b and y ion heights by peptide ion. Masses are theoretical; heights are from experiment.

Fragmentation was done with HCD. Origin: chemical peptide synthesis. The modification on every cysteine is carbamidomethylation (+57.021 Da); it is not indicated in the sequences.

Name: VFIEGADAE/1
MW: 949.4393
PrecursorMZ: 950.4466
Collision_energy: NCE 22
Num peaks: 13
219.098 2 y2
247.144 11 b2
334.124 3 y3
360.228 14 b3
462.183 28 y5
489.271 29 b4
546.292 15 b5
591.226 58 y6
617.329 56 b6
704.310 48 y7
732.356 78 b7
803.393 100 b8
851.378 3 y8

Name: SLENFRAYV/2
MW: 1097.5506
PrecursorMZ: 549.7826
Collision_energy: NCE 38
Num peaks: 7
118.086 21 y1
201.123 42 b2
508.288 15 y4
655.356 24 y5
747.378 14 b6
769.399 67 y6
898.442 100 y7

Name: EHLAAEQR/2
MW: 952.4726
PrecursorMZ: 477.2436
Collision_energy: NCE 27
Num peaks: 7
267.109 67 b2
303.178 32 y2
380.193 27 b3
412.722 35 y7++
503.257 37 y4
574.294 87 y5
687.378 100 y6

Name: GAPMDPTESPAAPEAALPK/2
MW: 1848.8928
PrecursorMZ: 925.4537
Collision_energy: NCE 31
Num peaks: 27
129.066 1 b2
147.113 12 y1
226.119 34 b3
244.166 92 y2
357.159 4 b4
357.250 16 y3
428.287 8 y4
472.186 12 b5
482.777 6 y10++
499.324 13 y5
670.286 5 b7
689.864 30 y14++
725.419 66 y7
747.378 5 y15++
796.456 19 y8
799.329 8 b8
861.424 35 y17++
867.493 5 y9
886.361 11 b9
964.546 100 y10
1051.578 55 y11
1125.488 6 b12
1180.621 16 y12
1281.668 13 y13
1378.721 82 y14
1493.748 18 y15
1624.789 3 y16

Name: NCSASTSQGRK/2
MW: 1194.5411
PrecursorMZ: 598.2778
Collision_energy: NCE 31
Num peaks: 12
147.113 14 y1
275.081 50 b2
360.235 8 y3
362.113 5 b3
461.241 7 y9++
488.294 5 y4
541.256 39 y10++
575.326 25 y5
676.374 20 y6
763.406 59 y7
834.443 49 y8
921.475 100 y9

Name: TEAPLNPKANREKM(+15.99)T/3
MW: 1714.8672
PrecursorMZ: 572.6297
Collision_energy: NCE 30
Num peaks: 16
231.098 59 b2
267.101 2 y2
302.135 11 b3
395.196 1 y3
545.787 7 y9++
602.809 10 y10++
659.351 6 y11++
707.877 81 y12++
725.394 1 b13++
743.396 100 y13++
794.383 2 y6
798.912 4 b14++
807.917 11 y14++
865.420 3 y7
1090.567 8 y9
1204.610 1 y10

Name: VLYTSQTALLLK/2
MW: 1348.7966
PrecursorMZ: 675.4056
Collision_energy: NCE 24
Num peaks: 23
147.113 12 y1
213.160 50 b2
260.197 16 y2
373.281 10 y3
376.223 14 b3
477.271 9 b4
486.365 4 y4
557.402 5 y5
564.303 2 b5
569.329 44 y10++
625.871 8 y11++
658.450 10 y6
692.361 3 b6
786.508 10 y7
793.409 2 b7
864.446 2 b8
873.540 39 y8
974.588 57 y9
977.530 5 b9
1090.614 7 b10
1137.651 100 y10
1203.698 3 b11
1250.735 3 y11

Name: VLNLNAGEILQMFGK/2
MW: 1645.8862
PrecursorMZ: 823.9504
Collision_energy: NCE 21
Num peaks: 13
147.113 24 y1
204.134 28 y2
327.203 63 b3
351.203 32 y3
554.330 30 b5
610.302 35 y5
625.367 33 b6
717.874 54 y13++
723.386 56 y6
836.470 26 y7
1022.534 100 y9
1093.571 53 y10
1207.614 86 y11

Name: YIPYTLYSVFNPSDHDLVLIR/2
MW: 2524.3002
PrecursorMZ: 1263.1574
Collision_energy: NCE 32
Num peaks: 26
175.119 21 y1
277.155 13 b2
288.203 6 y2
374.207 3 b3
401.287 20 y3
500.355 6 y4
582.822 5 y10++
613.440 30 y5
638.318 32 b5
728.466 9 y6
751.403 9 b6
865.525 52 y7
914.466 4 b7
944.502 4 y16++
980.552 10 y8
995.026 10 y17++
1001.498 4 b8
1067.584 10 y9
1125.084 46 y19++
1164.637 100 y10
1278.680 47 y11
1425.749 61 y12
1524.817 18 y13
1611.849 41 y14
1774.912 25 y15
1887.996 8 y16